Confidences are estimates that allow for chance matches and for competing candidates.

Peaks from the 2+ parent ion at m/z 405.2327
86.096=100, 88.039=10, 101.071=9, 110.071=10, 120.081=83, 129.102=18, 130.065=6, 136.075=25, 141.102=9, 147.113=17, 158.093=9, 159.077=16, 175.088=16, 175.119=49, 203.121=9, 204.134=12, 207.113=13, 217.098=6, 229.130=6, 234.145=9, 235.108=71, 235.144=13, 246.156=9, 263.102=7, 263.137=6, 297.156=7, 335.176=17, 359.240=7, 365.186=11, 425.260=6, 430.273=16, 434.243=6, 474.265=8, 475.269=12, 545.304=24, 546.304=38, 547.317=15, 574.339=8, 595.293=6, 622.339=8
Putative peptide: VYIVMGK (very strong)
Theoretical neutral mass: 808.4517 Da
Mass error: -1.0 ppm
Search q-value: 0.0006
Protein match: Acyl-CoA dehydrogenase (ACAD) (Rmet_0968, Q1LPS2)
Position in protein: 183-189
Residues the ladder does not order: V1-Y2
Peak identities:
86.096=100 immonium L/I, 88.039=10 none, 101.071=9 none, 110.071=10 none, 120.081=83 none, 129.102=18 y1-H2O, 130.065=6 none, 136.075=25 immonium Y, 141.102=9 none, 147.113=17 y1, 158.093=9 none, 159.077=16 none, 175.088=16 none, 175.119=49 none, 203.121=9 none, 204.134=12 y2, 207.113=13 none, 217.098=6 none, 229.130=6 none, 234.145=9 none, 235.108=71 none, 235.144=13 a2, 246.156=9 none, 263.102=7 none, 263.137=6 b2, 297.156=7 none, 335.176=17 y3, 359.240=7 none, 365.186=11 none, 425.260=6 none, 430.273=16 none, 434.243=6 y4, 474.265=8 none, 475.269=12 none, 545.304=24 none, 546.304=38 none, 547.317=15 y5, 574.339=8 none, 595.293=6 none, 622.339=8 none

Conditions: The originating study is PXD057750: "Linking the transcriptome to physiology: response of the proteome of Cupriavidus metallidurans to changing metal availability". The sample comes from Cupriavidus metallidurans CH34. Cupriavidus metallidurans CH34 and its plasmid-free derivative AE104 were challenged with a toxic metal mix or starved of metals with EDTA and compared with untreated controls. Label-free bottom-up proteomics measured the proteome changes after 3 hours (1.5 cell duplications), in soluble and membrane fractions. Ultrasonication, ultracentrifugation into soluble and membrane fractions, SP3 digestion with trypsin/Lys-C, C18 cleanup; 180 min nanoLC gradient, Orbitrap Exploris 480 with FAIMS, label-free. The sample was digested using trypsin. MS instrument: Orbitrap Exploris 480 | fragmentation: HCD.